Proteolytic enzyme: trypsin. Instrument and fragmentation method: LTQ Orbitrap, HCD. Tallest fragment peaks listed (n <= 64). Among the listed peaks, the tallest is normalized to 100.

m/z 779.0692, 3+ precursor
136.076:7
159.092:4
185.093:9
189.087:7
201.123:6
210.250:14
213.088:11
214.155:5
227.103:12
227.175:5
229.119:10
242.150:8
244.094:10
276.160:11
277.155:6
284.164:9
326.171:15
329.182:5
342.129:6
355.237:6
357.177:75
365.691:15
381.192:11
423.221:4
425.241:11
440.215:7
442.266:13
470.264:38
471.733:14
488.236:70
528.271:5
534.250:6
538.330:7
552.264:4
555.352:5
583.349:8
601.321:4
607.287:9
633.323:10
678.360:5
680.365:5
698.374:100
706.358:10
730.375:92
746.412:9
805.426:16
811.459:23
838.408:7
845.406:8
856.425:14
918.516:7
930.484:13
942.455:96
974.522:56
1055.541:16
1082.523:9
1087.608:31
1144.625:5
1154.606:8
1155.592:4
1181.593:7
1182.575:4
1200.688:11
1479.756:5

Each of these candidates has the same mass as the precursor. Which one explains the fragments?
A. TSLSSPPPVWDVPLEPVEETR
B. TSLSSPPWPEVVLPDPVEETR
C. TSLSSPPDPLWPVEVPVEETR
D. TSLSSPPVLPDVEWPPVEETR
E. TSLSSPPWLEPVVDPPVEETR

B = TSLSSPPWPEVVLPDPVEETR.

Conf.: 0.99
Identified fragments:
- 159.092: Imm-W
- 185.093: internal SP
- 189.087: b(2)
- 201.123: internal SL
- 213.088: internal PD
- 227.103: internal PE
- 284.164: b(3)-18
- 326.171: internal PEV
- 357.177: y(6)-17^2
- 365.691: y(6)^2
- 381.192: internal PPW
- 425.241: internal PEVV
- 471.733: y(8)^2
- 528.271: y(9)^2
- 534.250: y(4)
- 607.287: internal PPWPE
- 633.323: y(5)
- 706.358: internal PPWPEV
- 730.375: y(6)
- 838.408: b(8)-18
- 845.406: y(7)
- 856.425: b(8)
- 930.484: y(16)^2
- 942.455: y(8)
- 1055.541: y(9)
- 1082.523: b(10)
- 1154.606: y(10)
- 1181.593: b(11)
- 1479.756: y(13)
Apparently also in the isolation window: LDQLIYIPLPDEK (2+, m/z 778.94): b(2) 229.119, b(4) 470.264, y(4) 488.236, b(5) 583.349, y(5) 601.321, y(6) 698.374, b(6) 746.412, y(7) 811.459, y(8) 974.522, y(9) 1087.608, y(10) 1200.688